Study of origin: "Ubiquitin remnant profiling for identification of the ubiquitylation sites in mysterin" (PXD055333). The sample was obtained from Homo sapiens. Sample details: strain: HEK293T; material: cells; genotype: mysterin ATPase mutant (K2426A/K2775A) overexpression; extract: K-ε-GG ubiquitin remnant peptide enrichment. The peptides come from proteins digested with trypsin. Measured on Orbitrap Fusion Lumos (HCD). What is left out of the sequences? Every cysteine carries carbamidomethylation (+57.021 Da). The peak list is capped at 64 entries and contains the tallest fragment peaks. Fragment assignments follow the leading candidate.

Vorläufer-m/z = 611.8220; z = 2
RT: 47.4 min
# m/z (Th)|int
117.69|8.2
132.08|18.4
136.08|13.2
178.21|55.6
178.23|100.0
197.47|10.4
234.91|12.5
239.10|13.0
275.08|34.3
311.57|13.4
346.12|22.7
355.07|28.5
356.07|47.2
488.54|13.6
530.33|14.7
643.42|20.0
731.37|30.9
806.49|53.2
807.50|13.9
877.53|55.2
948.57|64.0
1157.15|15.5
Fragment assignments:
y7	948.57
y6	877.53
y5	806.49
b2	275.08
b3	346.12
y4	643.42
imm. Y	136.08
Interpretation: NCAAYLK(+114.04)LR, probability 0.99
Modified residues: a diglycine remnant of ubiquitin on K7 | Elemental formula: C52H87N17O15S | Calculated monoisotopic mass: 1221.6288 Da | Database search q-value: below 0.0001